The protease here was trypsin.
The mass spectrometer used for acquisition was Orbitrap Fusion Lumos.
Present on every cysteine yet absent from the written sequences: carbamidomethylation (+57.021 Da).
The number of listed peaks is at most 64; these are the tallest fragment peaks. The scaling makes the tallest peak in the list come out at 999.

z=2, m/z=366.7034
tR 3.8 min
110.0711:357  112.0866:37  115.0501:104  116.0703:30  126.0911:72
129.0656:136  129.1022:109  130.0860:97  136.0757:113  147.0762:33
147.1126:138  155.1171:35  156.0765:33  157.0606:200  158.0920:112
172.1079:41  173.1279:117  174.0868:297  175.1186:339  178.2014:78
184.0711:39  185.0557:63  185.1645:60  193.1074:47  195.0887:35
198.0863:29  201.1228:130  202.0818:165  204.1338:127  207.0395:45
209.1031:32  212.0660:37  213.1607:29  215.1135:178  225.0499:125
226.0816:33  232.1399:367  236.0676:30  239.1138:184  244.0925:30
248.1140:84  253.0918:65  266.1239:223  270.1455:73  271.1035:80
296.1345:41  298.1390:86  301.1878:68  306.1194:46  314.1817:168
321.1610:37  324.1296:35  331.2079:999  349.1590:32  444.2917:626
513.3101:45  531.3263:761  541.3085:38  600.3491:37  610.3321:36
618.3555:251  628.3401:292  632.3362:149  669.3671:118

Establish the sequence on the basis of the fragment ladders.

The uncharged mass of the precursor at m/z 366.7034 (2+) is 731.392 Da.

y ions read from the C-terminal end; the starting point is water plus a proton (19.018):
y1 175.1186: +156.1008 = R
y2 232.1399: +57.0213 = G
y3 331.2079: +99.0680 = V
y4 444.2917: +113.0838 = L/I
y5 531.3263: +87.0346 = S
y6 618.3555: +87.0292 = S
From the final y ion to the whole peptide (MH+): 114.04 = N

Calculated mass 731.393 Da; matched peptide NSSIVGR. The masses do not tell L from I, so that choice is not read from the ladders.

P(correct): 0.99
Annotated peaks:
mz,ion
112.0866,immonium R-NH3
158.0920,y1-NH3
173.1279,internal SI-CO
174.0868,a2
175.1186,y1
184.0711,b2-H2O
185.0557,b2-NH3
185.1645,internal IV-CO
201.1228,internal SI
202.0818,b2
213.1607,internal IV
215.1135,y2-NH3
232.1399,y2
271.1035,b3-H2O
314.1817,y3-NH3
331.2079,y3
444.2917,y4
513.3101,y5-H2O
531.3263,y5
600.3491,y6-H2O
618.3555,y6